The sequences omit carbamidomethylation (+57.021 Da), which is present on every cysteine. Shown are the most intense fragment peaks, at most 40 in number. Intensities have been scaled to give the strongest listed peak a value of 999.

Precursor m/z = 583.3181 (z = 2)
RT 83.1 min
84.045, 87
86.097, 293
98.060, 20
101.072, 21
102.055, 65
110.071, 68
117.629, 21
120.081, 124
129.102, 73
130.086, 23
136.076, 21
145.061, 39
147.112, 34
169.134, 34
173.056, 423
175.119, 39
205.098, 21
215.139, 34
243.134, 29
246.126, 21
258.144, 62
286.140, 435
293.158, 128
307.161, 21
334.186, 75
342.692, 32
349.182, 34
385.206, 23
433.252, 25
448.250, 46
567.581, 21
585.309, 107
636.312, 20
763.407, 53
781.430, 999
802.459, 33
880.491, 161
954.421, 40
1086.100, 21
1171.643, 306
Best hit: (+43.01)-EIVPVHVSSR
Conf.: fairly high
PTMs: carbamylation on the N-terminus
Elemental formula: C50H84N16O16
Theoretical neutral mass: 1164.6251 Da
Backbone bonds with an ion: 8 of 9
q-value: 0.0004
Precursor neutral mass: 1164.622 Da
Ions assigned:
* 781.430 = y7
* 286.140 = b2
* 173.056 = b1
* 86.097 = imm L/I
* 880.491 = y8
* 293.158 = y5^2
* 585.309 = y5
* 84.045 = imm E-H2O
* 334.186 = int(PVH)
* 110.071 = imm H
* 102.055 = imm E
* 258.144 = a2
* 448.250 = y4
* 175.119 = y1
* 145.061 = a1
* 349.182 = y3
* 342.692 = y6^2
* 433.252 = int(VPVH)
* 385.206 = b3

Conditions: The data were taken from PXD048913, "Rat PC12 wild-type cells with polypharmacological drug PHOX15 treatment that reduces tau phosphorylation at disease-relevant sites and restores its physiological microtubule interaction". In terms of species, the sample is from Rattus norvegicus. The digestion used trypsin. Instrument used: Q Exactive.